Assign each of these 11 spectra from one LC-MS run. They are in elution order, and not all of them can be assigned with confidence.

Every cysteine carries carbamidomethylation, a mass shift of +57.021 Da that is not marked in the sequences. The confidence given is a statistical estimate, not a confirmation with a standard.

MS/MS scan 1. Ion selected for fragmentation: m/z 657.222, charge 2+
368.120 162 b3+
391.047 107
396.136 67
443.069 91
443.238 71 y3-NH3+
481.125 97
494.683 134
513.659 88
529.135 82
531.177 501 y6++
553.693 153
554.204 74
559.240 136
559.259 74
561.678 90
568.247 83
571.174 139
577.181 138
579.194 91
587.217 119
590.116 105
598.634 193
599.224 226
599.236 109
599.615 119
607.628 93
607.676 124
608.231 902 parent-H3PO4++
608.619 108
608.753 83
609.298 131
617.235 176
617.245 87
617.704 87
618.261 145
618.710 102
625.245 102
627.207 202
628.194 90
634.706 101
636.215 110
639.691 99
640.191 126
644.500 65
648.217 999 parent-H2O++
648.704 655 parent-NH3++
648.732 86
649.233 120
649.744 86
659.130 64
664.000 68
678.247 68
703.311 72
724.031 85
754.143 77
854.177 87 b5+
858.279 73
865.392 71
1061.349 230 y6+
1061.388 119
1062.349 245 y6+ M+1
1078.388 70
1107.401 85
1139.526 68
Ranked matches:
* HDDY(ph)Y(ph)RER, 90%
Share of listed intensity explained: 40%

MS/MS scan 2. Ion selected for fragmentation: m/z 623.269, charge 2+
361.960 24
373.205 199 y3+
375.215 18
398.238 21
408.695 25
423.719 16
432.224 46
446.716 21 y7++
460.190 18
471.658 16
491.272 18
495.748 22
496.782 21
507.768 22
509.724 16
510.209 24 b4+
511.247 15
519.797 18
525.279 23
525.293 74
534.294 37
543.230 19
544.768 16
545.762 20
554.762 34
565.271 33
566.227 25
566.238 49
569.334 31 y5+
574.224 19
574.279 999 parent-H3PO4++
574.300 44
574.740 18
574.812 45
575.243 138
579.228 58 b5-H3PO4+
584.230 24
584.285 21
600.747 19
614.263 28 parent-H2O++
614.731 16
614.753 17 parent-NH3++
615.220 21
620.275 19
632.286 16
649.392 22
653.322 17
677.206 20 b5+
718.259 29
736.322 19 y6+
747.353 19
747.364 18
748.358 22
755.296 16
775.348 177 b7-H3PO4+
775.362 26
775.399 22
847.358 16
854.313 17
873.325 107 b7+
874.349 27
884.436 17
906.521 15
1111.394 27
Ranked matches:
* S(ph)VSRS(ph)PVPEK, 65%
* SVS(ph)RS(ph)PVPEK, 25%

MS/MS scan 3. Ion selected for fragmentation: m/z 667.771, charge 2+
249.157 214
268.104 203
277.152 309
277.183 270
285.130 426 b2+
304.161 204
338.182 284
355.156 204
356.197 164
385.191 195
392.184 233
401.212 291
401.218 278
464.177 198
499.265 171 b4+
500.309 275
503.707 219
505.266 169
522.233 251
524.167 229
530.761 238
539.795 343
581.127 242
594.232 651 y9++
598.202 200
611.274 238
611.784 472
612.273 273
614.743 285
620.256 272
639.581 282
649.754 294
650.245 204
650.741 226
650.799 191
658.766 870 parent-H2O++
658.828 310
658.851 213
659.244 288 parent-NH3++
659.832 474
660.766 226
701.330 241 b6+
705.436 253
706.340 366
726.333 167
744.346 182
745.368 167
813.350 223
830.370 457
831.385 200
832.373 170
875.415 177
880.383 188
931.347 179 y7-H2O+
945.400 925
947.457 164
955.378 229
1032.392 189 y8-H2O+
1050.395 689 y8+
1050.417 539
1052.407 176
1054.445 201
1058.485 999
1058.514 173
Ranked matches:
* FHTLDSY(ph)EDK, 85%
* something else, 15%
Share of listed intensity explained: 20%

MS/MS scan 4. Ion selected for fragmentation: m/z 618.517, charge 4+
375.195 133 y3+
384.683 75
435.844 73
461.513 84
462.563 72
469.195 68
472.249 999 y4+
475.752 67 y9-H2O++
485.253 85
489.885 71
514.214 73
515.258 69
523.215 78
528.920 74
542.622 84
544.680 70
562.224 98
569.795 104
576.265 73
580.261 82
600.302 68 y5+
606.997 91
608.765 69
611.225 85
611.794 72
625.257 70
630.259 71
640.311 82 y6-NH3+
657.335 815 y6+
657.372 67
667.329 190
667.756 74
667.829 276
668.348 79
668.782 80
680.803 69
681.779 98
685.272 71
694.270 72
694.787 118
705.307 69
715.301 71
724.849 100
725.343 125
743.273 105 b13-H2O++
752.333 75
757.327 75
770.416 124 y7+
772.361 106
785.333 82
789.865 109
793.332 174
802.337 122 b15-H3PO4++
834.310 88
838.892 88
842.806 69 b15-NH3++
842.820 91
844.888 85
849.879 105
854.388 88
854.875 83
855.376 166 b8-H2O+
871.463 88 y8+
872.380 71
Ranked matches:
* SSPVNNHHS(ph)PGQT(ph)PTLGQPEAR, 25%
* SS(ph)PVNNHHS(ph)PGQTPTLGQPEAR, 25%
* SS(ph)PVNNHHSPGQT(ph)PTLGQPEAR, 15%
* S(ph)SPVNNHHS(ph)PGQTPTLGQPEAR, 10%
* something else, 25%

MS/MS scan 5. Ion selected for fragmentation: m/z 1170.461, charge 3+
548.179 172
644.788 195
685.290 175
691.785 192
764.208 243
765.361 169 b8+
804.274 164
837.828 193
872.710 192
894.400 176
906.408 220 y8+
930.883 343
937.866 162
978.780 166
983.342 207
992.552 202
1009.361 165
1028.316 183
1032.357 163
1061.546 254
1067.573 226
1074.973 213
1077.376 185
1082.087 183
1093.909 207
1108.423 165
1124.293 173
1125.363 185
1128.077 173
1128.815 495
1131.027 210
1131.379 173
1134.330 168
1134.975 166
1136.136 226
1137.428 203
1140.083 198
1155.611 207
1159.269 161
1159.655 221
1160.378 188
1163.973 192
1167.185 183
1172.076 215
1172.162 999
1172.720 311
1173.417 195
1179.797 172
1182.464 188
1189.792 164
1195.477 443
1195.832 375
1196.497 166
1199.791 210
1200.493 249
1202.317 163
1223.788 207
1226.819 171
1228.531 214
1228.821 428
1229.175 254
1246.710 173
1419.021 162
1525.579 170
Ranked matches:
* AAEAHVDAHY(ph)Y(ph)EQNEQPTGTCAACITGDNR, 20%
* AAEAHVDAHYY(ph)EQNEQPTGT(ph)CAACITGDNR, 10%
* AAEAHVDAHY(ph)YEQNEQPTGT(ph)CAACITGDNR, 10%
* AAEAHVDAHYY(ph)EQNEQPT(ph)GTCAACITGDNR, 5%
* something else, 55%

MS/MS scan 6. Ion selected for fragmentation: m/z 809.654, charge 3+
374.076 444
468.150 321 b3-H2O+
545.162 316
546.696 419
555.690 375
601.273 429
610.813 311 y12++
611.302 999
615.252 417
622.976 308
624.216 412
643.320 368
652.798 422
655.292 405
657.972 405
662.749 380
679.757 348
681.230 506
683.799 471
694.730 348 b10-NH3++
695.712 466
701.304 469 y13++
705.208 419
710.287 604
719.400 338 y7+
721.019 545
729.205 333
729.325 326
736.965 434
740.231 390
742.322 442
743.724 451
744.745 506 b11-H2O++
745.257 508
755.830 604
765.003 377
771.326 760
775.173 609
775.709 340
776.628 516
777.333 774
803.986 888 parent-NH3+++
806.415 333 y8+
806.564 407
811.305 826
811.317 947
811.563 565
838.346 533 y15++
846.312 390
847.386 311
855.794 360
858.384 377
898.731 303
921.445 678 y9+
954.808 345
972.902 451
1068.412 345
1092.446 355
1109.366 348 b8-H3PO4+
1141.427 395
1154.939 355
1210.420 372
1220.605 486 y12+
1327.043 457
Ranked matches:
* EY(ph)IEHCNT(ph)PTTDSDSSIAVK, 90%
Share of listed intensity explained: 19%

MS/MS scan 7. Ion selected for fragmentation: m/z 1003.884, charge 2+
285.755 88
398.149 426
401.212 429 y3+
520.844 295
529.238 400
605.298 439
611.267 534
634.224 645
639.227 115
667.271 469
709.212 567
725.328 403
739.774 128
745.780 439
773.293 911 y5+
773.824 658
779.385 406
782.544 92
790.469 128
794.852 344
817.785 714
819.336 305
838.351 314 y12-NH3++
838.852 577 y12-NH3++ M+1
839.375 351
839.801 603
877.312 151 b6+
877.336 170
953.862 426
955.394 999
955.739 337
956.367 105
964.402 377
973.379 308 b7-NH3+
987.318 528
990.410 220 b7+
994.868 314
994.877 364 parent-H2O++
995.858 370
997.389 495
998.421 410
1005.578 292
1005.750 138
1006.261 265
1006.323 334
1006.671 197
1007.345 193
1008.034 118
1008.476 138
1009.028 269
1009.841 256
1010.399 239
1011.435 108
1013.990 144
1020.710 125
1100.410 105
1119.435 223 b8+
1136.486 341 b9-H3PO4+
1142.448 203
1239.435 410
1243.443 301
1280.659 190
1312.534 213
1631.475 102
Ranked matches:
* FS(ph)YRENLEDEY(ph)EPR, 50%
* FSY(ph)RENLEDEY(ph)EPR, 35%

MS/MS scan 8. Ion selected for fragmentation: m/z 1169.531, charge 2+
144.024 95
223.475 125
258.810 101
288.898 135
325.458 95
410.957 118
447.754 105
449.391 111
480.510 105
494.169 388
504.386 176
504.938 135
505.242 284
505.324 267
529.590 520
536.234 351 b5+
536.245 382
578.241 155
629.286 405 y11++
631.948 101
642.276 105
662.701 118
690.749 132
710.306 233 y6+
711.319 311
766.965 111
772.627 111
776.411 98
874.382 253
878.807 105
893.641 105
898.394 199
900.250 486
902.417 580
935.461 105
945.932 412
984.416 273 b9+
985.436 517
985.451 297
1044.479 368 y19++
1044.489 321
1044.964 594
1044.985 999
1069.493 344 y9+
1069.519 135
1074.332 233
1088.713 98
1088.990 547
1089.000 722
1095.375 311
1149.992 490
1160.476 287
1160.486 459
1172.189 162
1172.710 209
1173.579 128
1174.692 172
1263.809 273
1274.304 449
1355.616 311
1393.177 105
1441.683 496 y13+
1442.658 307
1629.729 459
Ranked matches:
* YSPTSPTYSPTSPVYTPTS(ph)PK, 40%
* YSPTSPTYSPTSPVYT(ph)PTSPK, 30%
* YSPTSPTYSPTSPVY(ph)TPTSPK, 10%
* YSPTSPTYSPTSPVYTPT(ph)SPK, 10%

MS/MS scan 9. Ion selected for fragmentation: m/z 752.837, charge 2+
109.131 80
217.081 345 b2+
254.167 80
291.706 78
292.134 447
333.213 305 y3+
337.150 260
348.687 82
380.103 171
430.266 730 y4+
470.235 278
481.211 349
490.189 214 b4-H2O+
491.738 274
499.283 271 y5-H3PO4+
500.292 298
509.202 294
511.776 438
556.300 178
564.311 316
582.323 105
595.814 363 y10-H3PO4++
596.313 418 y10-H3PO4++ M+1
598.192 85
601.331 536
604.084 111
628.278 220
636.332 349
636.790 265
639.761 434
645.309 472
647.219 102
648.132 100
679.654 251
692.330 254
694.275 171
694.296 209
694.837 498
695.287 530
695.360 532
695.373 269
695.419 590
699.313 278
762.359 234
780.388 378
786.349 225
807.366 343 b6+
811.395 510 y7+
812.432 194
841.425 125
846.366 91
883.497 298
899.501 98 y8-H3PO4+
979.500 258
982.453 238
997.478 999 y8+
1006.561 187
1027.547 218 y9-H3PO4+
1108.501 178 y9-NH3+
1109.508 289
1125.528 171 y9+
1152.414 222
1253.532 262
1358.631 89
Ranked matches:
* SEYQWITS(ph)PSVK, 98%
Share of listed intensity explained: 28%

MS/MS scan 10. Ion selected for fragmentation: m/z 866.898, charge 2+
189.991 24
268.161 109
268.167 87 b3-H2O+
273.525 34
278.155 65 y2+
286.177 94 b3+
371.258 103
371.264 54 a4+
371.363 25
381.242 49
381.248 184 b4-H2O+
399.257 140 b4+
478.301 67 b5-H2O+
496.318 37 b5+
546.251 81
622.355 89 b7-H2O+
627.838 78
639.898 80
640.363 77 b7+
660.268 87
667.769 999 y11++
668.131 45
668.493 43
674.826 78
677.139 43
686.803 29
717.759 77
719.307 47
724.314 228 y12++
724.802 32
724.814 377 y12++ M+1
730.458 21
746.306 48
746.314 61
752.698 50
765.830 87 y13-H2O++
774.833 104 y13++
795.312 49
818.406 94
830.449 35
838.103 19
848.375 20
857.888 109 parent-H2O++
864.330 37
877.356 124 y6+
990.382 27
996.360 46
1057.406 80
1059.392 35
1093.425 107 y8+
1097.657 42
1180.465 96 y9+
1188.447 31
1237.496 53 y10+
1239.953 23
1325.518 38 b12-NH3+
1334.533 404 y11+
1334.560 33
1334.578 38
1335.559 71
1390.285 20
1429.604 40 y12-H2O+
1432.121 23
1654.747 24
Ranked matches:
* ALTLPGSSENEY(ph)IMK, 99%
Share of listed intensity explained: 65%

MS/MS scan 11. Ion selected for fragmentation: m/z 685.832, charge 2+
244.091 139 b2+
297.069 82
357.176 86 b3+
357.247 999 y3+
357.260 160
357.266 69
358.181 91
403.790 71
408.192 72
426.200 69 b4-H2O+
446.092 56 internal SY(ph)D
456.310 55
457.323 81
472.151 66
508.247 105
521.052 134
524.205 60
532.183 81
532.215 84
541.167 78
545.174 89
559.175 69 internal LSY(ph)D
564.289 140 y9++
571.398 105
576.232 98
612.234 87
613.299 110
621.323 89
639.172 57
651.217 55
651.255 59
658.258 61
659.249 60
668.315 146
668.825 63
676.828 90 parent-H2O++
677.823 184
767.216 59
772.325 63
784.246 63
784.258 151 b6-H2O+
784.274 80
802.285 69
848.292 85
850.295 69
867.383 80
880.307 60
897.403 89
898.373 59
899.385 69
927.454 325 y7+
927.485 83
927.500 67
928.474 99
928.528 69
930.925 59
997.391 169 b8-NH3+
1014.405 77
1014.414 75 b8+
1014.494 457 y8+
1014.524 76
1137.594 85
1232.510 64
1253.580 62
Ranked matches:
* ENLSY(ph)DLVPLK, 99%
Share of listed intensity explained: 41%

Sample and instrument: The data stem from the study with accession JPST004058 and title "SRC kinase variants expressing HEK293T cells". Organism(s): Homo sapiens. Sample details: strain: HEK293T; material: cell lysate; extract: TiO2 phosphopeptide enrichment. Enzyme: trypsin.